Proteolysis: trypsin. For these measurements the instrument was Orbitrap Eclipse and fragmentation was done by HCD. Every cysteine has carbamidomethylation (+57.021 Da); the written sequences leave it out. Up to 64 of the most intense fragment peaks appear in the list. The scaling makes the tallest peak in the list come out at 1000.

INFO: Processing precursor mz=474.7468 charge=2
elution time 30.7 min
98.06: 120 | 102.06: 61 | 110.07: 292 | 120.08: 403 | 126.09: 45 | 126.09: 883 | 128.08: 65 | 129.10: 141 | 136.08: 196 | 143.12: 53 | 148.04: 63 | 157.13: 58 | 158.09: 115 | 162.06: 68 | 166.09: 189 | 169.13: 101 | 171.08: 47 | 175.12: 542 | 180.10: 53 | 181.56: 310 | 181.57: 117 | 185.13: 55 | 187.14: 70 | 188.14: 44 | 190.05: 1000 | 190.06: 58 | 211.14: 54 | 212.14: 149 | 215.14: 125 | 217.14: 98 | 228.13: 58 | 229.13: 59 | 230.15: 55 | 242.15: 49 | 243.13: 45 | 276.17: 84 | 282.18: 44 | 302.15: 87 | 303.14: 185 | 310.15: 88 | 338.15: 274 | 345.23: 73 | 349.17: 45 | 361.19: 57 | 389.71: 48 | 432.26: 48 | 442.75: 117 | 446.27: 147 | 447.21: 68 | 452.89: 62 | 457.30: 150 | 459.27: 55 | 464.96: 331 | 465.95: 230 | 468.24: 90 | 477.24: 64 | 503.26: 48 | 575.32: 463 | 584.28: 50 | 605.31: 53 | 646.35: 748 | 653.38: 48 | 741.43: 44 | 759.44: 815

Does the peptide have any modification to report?
Yes, as follows: acetylation on the N-terminus, oxidation on M1 and acetylation on K5.

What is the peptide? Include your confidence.
[Acetyl]-M[Oxidation]LAEK[Acetyl]TR
Confidence: secure, 99%

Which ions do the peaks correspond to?
imm E at 102.06, imm K(ac)-NH3 at 126.09, imm K(ac) at 143.12, internal-LA-CO at 157.13, y1-NH3 at 158.09, a1 at 162.06, y1 at 175.12, internal-LA at 185.13, b1 at 190.05, y2 at 276.17, b2 at 303.14, p-CH4SO^2 at 442.75, y3 at 446.27, y4 at 575.32, y5 at 646.35, y6-H2O at 741.43, y6 at 759.44

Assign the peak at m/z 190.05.
It is b1 at m/z 190.05: the first residue (M), charge 1+.

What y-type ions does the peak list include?
y1, y2, y3, y4, y5 and y6.

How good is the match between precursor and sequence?
Taking 474.7446 as the calculated m/z, the error equals +4.7 ppm.